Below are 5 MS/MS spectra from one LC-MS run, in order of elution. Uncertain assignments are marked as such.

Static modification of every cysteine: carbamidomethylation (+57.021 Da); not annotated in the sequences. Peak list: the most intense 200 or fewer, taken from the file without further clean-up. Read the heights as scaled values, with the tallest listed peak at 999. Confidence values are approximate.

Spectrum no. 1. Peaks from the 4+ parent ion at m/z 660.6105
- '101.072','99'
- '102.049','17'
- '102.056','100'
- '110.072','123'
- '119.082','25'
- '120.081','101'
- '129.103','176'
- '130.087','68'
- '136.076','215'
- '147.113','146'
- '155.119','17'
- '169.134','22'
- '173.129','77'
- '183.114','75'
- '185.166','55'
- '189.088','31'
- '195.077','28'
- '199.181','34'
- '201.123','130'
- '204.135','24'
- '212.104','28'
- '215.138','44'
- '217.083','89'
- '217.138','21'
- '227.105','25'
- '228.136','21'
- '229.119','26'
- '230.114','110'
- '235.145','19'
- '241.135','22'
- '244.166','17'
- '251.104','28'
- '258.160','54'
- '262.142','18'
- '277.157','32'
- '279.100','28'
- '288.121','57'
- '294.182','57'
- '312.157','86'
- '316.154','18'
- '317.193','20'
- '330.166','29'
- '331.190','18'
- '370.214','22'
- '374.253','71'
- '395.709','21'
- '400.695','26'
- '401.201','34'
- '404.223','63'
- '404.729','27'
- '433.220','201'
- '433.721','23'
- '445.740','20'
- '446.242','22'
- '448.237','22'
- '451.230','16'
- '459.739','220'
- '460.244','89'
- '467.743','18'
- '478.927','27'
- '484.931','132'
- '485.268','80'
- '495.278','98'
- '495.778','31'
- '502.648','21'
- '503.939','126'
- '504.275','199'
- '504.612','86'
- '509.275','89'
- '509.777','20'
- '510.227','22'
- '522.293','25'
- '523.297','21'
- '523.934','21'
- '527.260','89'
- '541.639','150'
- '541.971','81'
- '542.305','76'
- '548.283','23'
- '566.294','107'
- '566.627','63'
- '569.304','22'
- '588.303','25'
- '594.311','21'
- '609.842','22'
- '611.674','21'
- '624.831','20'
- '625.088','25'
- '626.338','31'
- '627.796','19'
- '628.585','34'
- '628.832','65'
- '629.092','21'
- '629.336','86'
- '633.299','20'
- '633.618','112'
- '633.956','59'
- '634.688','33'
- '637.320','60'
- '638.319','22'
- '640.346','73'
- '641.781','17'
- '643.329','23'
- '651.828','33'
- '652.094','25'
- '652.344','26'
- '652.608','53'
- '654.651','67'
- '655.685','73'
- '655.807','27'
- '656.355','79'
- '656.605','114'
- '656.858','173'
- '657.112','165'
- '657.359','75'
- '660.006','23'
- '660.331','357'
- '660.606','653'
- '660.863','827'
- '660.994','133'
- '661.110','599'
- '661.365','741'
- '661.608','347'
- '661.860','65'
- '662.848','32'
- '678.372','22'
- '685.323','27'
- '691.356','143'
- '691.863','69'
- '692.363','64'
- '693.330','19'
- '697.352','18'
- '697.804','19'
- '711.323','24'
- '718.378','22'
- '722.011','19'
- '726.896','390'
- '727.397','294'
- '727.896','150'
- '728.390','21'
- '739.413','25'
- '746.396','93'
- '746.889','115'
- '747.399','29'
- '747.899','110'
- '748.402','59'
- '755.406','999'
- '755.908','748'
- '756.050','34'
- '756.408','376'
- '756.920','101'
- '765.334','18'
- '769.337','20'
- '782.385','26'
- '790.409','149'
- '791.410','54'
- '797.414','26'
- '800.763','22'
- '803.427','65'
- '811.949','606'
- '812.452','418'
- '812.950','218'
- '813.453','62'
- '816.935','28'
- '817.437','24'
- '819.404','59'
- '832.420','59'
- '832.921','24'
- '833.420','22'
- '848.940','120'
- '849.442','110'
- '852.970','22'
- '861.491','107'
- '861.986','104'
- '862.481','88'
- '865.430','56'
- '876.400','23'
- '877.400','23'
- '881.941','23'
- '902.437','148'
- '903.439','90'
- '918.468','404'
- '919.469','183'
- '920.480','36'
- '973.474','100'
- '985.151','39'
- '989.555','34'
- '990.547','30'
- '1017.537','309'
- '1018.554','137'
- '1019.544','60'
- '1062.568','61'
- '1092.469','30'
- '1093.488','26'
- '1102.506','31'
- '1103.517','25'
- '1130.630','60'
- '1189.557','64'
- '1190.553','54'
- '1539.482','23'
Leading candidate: VYREIEQVIGPHRPPELHDRAK (90%)
PTMs: none; Source protein: Cytochrome P450 2B6 (CYP2B6, P20813); Taxon: Homo sapiens; Order taken from the database: V1-E4, P14-E16, H18-D19, R20-A21
Fragment annotation:
- 101.072: Q immonium
- 102.056: E immonium
- 110.072: H immonium
- 129.103: y1-H2O
- 130.087: y1-NH3
- 136.076: Y immonium
- 147.113: y1
- 201.123: y2-NH3
- 227.105: internal-PE
- 228.136: internal-QV
- 235.145: a2
- 331.190: b5^2
- 370.214: y6^2
- 374.253: y3
- 395.709: b6^2
- 451.230: b7-NH3^2
- 459.739: b7^2
- 460.244: b7^2 iso1
- 484.931: y12^3
- 485.268: y12^3 iso1
- 503.939: y13^3
- 504.275: y13^3 iso1
- 504.612: y13^3 iso2
- 509.275: b8^2
- 509.777: b8^2 iso1
- 541.639: y14^3
- 541.971: y14^3 iso1
- 542.305: y14^3 iso2
- 548.283: b4
- 609.842: y10^2
- 626.338: y5
- 656.355: precursor-NH3^4
- 656.605: precursor-NH3^4 iso1
- 656.858: precursor-NH3^4 iso2
- 657.112: precursor-NH3^4 iso3
- 660.606: precursor^4
- 660.863: precursor^4 iso1
- 661.110: precursor^4 iso2
- 661.365: precursor^4 iso3
- 678.372: y11^2
- 718.378: y12-NH3^2
- 726.896: y12^2
- 727.397: y12^2 iso1
- 727.896: y12^2 iso2
- 739.413: y6
- 746.396: y13-H2O^2
- 746.889: y13-NH3^2
- 755.406: y13^2
- 755.908: y13^2 iso1
- 756.408: y13^2 iso2
- 790.409: b6
- 791.410: b6 iso1
- 803.427: y14-NH3^2
- 811.949: y14^2
- 812.452: y14^2 iso1
- 812.950: y14^2 iso2
- 813.453: y14^2 iso3
- 852.970: y15-NH3^2
- 861.491: y15^2
- 861.986: y15^2 iso1
- 862.481: y15^2 iso2
- 918.468: b7
- 919.469: b7 iso1
- 920.480: b7 iso2
- 1017.537: b8
- 1062.568: y9
- 1130.630: b9

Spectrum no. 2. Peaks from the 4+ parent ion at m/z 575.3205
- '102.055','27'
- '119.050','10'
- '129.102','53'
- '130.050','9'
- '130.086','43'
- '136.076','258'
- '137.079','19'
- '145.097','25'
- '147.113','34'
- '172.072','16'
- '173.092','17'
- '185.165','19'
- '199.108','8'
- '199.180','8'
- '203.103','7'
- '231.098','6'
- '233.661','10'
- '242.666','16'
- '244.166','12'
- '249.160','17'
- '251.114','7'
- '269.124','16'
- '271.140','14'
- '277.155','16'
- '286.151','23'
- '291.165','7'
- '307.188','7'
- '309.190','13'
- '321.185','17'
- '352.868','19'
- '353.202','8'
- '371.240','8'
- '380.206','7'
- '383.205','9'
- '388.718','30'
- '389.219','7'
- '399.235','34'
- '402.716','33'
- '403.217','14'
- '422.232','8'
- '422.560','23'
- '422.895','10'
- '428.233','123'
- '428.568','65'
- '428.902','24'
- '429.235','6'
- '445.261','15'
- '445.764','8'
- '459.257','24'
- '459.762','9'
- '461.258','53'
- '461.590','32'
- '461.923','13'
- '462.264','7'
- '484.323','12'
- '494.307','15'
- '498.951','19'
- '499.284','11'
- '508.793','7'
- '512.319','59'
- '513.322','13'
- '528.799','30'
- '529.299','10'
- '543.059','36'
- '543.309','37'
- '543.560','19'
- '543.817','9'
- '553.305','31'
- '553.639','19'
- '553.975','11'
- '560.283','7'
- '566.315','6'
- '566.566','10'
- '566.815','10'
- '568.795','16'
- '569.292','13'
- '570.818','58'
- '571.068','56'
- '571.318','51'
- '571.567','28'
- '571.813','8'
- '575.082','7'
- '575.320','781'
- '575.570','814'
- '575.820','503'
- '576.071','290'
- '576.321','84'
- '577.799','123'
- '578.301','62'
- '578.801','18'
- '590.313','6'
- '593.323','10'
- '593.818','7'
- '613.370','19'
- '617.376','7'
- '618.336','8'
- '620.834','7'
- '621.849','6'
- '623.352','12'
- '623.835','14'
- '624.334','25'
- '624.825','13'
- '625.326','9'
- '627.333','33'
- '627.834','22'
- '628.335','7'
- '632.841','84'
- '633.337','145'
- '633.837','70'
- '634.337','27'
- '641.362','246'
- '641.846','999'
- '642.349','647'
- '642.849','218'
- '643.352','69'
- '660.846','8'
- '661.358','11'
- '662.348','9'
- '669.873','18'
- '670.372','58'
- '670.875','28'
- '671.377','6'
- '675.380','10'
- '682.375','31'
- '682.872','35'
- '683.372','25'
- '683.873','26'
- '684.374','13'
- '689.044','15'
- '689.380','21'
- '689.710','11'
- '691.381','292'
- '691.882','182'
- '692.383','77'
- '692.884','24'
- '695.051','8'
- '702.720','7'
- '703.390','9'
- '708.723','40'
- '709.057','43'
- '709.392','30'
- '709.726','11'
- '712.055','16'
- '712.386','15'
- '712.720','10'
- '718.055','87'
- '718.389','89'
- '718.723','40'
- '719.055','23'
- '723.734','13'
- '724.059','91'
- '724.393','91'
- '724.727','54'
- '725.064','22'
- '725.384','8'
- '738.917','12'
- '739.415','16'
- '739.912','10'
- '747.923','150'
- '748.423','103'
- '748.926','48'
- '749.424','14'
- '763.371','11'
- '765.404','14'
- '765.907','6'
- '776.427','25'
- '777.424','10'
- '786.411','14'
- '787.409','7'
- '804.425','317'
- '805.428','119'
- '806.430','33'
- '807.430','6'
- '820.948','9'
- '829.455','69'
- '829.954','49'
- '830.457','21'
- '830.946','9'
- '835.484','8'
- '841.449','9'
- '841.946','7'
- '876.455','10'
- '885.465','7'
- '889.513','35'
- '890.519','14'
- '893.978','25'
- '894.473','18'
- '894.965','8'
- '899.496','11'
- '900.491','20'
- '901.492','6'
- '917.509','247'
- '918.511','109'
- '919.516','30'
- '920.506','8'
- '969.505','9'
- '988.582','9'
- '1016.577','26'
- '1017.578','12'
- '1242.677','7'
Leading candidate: ERIIEYLVPERGPERGLGSK (99%)
PTMs: none; Source protein: Formimidoyltransferase-cyclodeaminase (FTCD, O95954); Taxon: Homo sapiens; Order taken from the database: G12-E14, R15-L17
Fragment annotation:
- 102.055: a1
- 129.102: y1-H2O
- 130.086: y1-NH3
- 136.076: Y immonium
- 137.079: Y immonium iso1
- 147.113: y1
- 249.160: internal-YL-CO
- 269.124: b2-NH3
- 277.155: internal-YL
- 286.151: b2
- 291.165: y3
- 309.190: y6^2
- 321.185: b5^2
- 352.868: y10^3
- 353.202: y10^3 iso1
- 371.240: a3
- 383.205: internal-PER
- 399.235: b3
- 402.716: b6^2
- 403.217: b6^2 iso1
- 428.233: y12^3
- 428.568: y12^3 iso1
- 428.902: y12^3 iso2
- 429.235: y12^3 iso3
- 459.257: b7^2
- 459.762: b7^2 iso1
- 461.258: y13^3
- 461.590: y13^3 iso1
- 461.923: y13^3 iso2
- 484.323: a4
- 494.307: b4-H2O
- 498.951: y14^3
- 499.284: y14^3 iso1
- 508.793: b8^2
- 512.319: b4
- 513.322: b4 iso1
- 528.799: y10^2
- 529.299: y10^2 iso1
- 543.059: y19^4
- 543.309: y19^4 iso1
- 543.560: y19^4 iso2
- 553.305: y15^3
- 553.639: y15^3 iso1
- 553.975: y15^3 iso2
- 570.818: precursor-H2O^4
- 571.068: precursor-NH3^4
- 571.318: precursor-NH3^4 iso1
- 571.567: precursor-NH3^4 iso2
- 571.813: precursor-NH3^4 iso3
- 575.320: precursor^4
- 575.570: precursor^4 iso1
- 575.820: precursor^4 iso2
- 576.071: precursor^4 iso3
- 593.323: y11^2
- 613.370: a5
- 617.376: y6
- 623.352: b5-H2O
- 624.334: b5-NH3
- 632.841: y12-H2O^2
- 633.337: y12-NH3^2
- 633.837: y12-NH3^2 iso1
- 634.337: y12-NH3^2 iso2
- 641.362: b5
- 641.846: y12^2
- 642.349: y12^2 iso1
- 642.849: y12^2 iso2
- 643.352: y12^2 iso3
- 682.375: y13-H2O^2
- 682.872: y13-NH3^2
- 683.372: y13-NH3^2 iso1
- 683.873: y13-NH3^2 iso2
- 684.374: y13-NH3^2 iso3
- 689.044: b18^3
- 689.380: b18^3 iso1
- 689.710: b18^3 iso2
- 691.381: y13^2
- 691.882: y13^2 iso1
- 692.383: y13^2 iso2
- 692.884: y13^2 iso3
- 718.055: b19^3
- 718.389: b19^3 iso1
- 718.723: b19^3 iso2
- 719.055: b19^3 iso3
- 738.917: y14-H2O^2
- 739.415: y14-NH3^2
- 739.912: y14-NH3^2 iso1
- 747.923: y14^2
- 748.423: y14^2 iso1
- 748.926: y14^2 iso2
- 749.424: y14^2 iso3
- 776.427: a6
- 777.424: a6 iso1
- 786.411: b6-H2O
- 787.409: b6-H2O iso1
- 804.425: b6
- 805.428: b6 iso1
- 806.430: b6 iso2
- 807.430: b6 iso3
- 820.948: y15-NH3^2
- 829.455: y15^2
- 829.954: y15^2 iso1
- 830.457: y15^2 iso2
- 841.449: b14^2
- 841.946: b14^2 iso1
- 885.465: y16-NH3^2
- 889.513: a7
- 890.519: a7 iso1
- 893.978: y16^2
- 894.473: y16^2 iso1
- 899.496: b7-H2O
- 900.491: y9
- 901.492: y9 iso1
- 917.509: b7
- 918.511: b7 iso1
- 919.516: b7 iso2
- 988.582: a8
- 1016.577: b8
- 1017.578: b8 iso1
- 1242.677: b10

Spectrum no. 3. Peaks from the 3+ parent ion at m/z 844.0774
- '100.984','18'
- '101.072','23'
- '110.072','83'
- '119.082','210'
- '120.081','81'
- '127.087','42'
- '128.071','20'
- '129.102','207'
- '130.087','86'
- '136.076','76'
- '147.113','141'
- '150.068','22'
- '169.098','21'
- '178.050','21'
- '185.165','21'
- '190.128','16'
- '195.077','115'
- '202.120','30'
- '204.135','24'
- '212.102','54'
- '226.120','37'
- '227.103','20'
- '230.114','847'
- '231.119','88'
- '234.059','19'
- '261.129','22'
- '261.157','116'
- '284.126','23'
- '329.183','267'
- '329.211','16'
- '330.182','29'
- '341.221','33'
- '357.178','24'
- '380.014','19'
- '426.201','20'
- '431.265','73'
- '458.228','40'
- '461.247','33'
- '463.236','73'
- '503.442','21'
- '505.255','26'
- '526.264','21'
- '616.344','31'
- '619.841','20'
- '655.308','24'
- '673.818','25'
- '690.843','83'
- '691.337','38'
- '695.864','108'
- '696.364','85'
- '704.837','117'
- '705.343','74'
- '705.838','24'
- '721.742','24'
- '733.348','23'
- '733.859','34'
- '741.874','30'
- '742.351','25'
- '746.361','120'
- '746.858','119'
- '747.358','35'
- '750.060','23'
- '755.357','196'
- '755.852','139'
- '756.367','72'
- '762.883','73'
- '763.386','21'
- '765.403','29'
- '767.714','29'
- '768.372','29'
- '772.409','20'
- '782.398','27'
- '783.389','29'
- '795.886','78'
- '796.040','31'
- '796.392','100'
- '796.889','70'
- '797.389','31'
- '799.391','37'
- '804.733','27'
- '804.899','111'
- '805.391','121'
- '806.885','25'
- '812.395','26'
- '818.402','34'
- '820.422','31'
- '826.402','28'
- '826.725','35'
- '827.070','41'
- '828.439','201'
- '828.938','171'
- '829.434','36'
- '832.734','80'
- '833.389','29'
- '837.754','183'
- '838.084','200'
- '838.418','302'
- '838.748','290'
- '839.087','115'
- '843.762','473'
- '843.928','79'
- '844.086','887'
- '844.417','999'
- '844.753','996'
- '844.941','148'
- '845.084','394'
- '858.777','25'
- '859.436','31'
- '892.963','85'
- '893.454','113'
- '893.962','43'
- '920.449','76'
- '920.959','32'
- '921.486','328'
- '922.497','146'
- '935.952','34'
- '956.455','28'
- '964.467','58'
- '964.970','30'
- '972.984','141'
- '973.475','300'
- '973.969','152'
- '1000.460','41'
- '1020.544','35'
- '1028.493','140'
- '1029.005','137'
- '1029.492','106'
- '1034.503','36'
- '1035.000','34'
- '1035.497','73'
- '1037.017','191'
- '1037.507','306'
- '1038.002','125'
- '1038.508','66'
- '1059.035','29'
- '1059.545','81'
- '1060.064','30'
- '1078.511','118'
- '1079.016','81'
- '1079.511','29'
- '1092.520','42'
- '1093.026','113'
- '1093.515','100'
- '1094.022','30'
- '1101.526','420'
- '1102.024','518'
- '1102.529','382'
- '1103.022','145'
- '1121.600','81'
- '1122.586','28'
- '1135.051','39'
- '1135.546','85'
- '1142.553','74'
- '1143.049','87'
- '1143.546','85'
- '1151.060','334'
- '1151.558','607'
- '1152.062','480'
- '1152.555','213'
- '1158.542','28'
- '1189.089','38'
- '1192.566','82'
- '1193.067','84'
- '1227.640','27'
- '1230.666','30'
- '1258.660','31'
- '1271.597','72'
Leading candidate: TQVEQCEPVNDAVRRAVDAMNK (90%)
PTMs: only the fixed ones; Source protein: Glycogen [starch] synthase, liver (GYS2, P54840); Taxon: Homo sapiens; Order taken from the database: T1-Q2, P8-D11, A12-D18, A19-M20
Fragment annotation:
- 101.072: Q immonium
- 129.102: y1-H2O
- 130.087: y1-NH3
- 147.113: y1
- 202.120: a2
- 212.102: b2-H2O
- 230.114: b2
- 231.119: b2 iso1
- 261.157: y2
- 329.183: b3
- 357.178: internal-QVE
- 426.201: internal-PVND
- 458.228: b4
- 463.236: y4
- 767.714: y20^3
- 828.439: y15^2
- 828.938: y15^2 iso1
- 829.434: y15^2 iso2
- 844.086: precursor^3
- 844.417: precursor^3 iso1
- 844.753: precursor^3 iso2
- 845.084: precursor^3 iso3
- 892.963: y16^2
- 964.467: y17-NH3^2
- 964.970: y17-NH3^2 iso1
- 972.984: y17^2
- 1028.493: y18-NH3^2
- 1034.503: b18^2
- 1035.000: b18^2 iso1
- 1035.497: b18^2 iso2
- 1037.017: y18^2
- 1092.520: y19-H2O^2
- 1093.026: y19-NH3^2
- 1101.526: y19^2
- 1102.024: y19^2 iso1
- 1102.529: y19^2 iso2
- 1103.022: y19^2 iso3
- 1135.546: b20^2
- 1142.553: y20-NH3^2
- 1143.049: y20-NH3^2 iso1
- 1143.546: y20-NH3^2 iso2
- 1151.060: y20^2
- 1151.558: y20^2 iso1
- 1152.062: y20^2 iso2
- 1152.555: y20^2 iso3
- 1192.566: b21^2
- 1193.067: b21^2 iso1
- 1230.666: y11

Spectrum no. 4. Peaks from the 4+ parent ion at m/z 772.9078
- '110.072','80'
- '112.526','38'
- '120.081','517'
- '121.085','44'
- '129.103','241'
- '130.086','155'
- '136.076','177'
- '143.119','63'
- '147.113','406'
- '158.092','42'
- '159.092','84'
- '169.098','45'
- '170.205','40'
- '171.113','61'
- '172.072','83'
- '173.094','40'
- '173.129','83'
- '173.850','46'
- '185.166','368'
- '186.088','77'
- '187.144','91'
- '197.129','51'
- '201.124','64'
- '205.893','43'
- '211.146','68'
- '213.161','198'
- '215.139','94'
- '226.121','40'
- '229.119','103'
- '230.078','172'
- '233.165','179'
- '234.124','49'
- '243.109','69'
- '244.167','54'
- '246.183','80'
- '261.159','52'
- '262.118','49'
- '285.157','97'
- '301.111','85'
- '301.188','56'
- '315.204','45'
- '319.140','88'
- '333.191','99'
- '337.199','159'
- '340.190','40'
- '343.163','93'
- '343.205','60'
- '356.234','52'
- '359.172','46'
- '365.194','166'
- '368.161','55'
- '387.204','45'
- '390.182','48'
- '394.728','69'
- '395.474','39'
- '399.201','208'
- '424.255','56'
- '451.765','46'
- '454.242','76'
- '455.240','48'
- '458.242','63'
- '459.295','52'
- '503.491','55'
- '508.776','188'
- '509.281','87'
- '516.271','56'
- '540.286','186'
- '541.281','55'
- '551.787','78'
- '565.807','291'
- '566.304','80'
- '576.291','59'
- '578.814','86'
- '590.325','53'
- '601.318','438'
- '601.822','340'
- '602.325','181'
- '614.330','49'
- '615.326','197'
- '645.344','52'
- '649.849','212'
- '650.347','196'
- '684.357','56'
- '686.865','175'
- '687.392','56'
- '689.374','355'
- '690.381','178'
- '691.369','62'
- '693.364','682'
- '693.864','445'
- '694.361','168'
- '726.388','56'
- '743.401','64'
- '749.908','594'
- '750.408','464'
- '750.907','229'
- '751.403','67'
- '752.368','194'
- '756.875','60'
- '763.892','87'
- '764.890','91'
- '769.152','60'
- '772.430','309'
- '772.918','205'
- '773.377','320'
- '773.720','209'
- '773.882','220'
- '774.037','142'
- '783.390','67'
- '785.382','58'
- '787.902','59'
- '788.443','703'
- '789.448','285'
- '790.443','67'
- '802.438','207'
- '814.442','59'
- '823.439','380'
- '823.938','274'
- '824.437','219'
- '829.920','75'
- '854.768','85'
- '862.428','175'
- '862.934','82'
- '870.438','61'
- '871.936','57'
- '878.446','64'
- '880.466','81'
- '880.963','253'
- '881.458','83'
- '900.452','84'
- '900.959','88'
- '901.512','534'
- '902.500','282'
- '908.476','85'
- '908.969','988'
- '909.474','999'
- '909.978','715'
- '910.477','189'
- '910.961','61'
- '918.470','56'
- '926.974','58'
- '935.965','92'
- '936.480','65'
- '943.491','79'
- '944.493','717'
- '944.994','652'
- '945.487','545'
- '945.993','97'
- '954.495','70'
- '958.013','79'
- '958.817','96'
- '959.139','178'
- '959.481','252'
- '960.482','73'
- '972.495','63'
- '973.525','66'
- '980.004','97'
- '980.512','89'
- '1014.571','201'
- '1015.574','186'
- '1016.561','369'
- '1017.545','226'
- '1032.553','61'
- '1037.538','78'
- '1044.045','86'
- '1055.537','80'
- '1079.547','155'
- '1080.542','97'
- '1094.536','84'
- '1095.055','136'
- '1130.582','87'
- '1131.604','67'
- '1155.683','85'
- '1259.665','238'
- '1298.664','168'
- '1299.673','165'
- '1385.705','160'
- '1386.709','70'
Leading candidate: VAGHPNIVIN[+0.9840]NAAGNFISPTERLSPNAWK (75%); alternatively VAGHPNIVINN[+0.9840]AAGNFISPTERLSPNAWK (25%)
Source protein: 2,4-dienoyl-CoA reductase [(3E)-enoyl-CoA-producing], mitochondrial (DECR1, Q16698); Taxon: Homo sapiens
Fragment annotation (best match):
- 110.072: H immonium
- 120.081: F immonium
- 121.085: F immonium iso1
- 129.103: y1-H2O
- 130.086: y1-NH3
- 143.119: a2
- 147.113: y1
- 158.092: internal-NA-CO
- 159.092: W immonium
- 171.113: b2
- 172.072: internal-GN
- 173.129: internal-IS-CO
- 185.166: internal-IV-CO
- 186.088: internal-NA
- 201.124: internal-IS
- 213.161: internal-IV
- 229.119: internal-IN[+0.9840]
- 230.078: internal-N[+0.9840]N
- 233.165: internal-FI-CO
- 234.124: internal-NF-CO
- 243.109: internal-AGN
- 261.159: internal-FI
- 262.118: internal-NF
- 319.140: internal-GNF
- 333.191: y2
- 337.199: a4
- 343.163: y6-NH3^2
- 365.194: b4
- 387.204: y3-NH3
- 394.728: b8^2
- 424.255: internal-PNIV
- 508.776: b10^2
- 509.281: b10^2 iso1
- 565.807: b11^2
- 566.304: b11^2 iso1
- 576.291: b6
- 601.318: b12^2
- 601.822: b12^2 iso1
- 602.325: b12^2 iso2
- 615.326: y5
- 649.849: y11^2
- 650.347: y11^2 iso1
- 684.357: y6-H2O
- 689.374: b7
- 690.381: b7 iso1
- 693.364: y12^2
- 693.864: y12^2 iso1
- 694.361: y12^2 iso2
- 749.908: y13^2
- 750.408: y13^2 iso1
- 750.907: y13^2 iso2
- 751.403: y13^2 iso3
- 788.443: b8
- 789.448: b8 iso1
- 814.442: y14-H2O^2
- 823.439: y14^2
- 823.938: y14^2 iso1
- 824.437: y14^2 iso2
- 871.936: y15-NH3^2
- 880.466: y15^2
- 900.452: y16-NH3^2
- 900.959: y16-NH3^2 iso1
- 901.512: b9
- 908.969: y16^2
- 909.474: y16^2 iso1
- 909.978: y16^2 iso2
- 910.477: y16^2 iso3
- 935.965: b19-NH3^2
- 944.493: b19^2
- 944.994: b19^2 iso1
- 954.495: y26^3
- 980.004: y18^2
- 980.512: y18^2 iso1
- 1016.561: b10
- 1094.536: y20^2
- 1130.582: b11
- 1298.664: y11
- 1299.673: y11 iso1
- 1385.705: y12
- 1386.709: y12 iso1

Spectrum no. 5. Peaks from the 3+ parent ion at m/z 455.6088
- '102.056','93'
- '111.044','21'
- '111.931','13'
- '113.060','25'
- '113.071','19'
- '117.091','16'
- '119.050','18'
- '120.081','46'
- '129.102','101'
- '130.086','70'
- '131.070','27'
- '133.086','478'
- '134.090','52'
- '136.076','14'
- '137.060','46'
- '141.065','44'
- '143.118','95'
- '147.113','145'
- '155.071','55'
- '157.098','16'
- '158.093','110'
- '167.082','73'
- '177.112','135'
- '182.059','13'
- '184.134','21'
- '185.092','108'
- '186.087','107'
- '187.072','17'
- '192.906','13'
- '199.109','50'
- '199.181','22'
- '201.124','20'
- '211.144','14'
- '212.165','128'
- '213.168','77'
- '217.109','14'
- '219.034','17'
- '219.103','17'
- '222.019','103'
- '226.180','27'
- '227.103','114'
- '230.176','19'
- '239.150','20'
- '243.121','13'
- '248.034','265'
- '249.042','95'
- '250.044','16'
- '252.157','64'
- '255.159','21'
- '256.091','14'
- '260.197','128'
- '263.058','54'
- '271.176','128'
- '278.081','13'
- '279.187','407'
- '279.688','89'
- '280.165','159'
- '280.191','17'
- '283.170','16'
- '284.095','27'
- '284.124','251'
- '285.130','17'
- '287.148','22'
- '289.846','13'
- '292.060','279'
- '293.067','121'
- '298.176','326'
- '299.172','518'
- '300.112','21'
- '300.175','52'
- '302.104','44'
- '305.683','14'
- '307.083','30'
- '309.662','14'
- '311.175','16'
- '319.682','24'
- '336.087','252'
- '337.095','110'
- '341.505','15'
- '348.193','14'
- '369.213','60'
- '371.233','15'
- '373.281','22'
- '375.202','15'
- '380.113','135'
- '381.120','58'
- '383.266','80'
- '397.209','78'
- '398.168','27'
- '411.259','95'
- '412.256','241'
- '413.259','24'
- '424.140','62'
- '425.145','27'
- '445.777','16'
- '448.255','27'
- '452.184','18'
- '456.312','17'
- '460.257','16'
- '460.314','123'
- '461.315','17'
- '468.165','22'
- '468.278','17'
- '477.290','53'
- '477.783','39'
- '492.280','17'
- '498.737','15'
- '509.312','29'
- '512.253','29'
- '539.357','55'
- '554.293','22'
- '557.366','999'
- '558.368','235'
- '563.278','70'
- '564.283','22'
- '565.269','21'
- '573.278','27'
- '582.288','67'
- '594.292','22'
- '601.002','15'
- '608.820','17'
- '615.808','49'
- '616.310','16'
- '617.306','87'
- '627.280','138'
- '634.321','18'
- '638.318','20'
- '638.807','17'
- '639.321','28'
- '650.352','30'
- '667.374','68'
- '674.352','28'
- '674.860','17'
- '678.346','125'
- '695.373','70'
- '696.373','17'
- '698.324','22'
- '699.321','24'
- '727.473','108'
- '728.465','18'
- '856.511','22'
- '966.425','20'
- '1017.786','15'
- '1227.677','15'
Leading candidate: NALLPEGIPSLLK (99%)
PTMs: none; Source protein: Microsomal triglyceride transfer protein large subunit (MTTP, P55157); Taxon: Homo sapiens; Order taken from the database: N1-A2
Fragment annotation:
- 102.056: E immonium
- 129.102: y1-H2O
- 130.086: y1-NH3
- 147.113: y1
- 158.093: a2
- 186.087: b2
- 260.197: y2
- 271.176: a3
- 279.187: y5^2
- 279.688: y5^2 iso1
- 280.165: internal-IPS-H2O
- 280.191: y5^2 iso2
- 284.124: internal-PEG
- 285.130: internal-PEG iso1
- 298.176: internal-IPS
- 299.172: b3
- 300.175: b3 iso1
- 373.281: y3
- 397.209: internal-LPEG
- 411.259: internal-IPSL
- 412.256: b4
- 413.259: b4 iso1
- 460.314: y4
- 461.315: y4 iso1
- 468.278: y9-H2O^2
- 477.290: y9^2
- 492.280: b5-NH3
- 509.312: b5
- 539.357: y5-H2O
- 557.366: y5
- 558.368: y5 iso1
- 667.374: a7
- 678.346: b7-NH3
- 695.373: b7
- 696.373: b7 iso1
- 727.473: y7
- 856.511: y8

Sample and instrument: Taxonomy: Homo sapiens. Enzyme: trypsin. Fragmentation was carried out by HCD.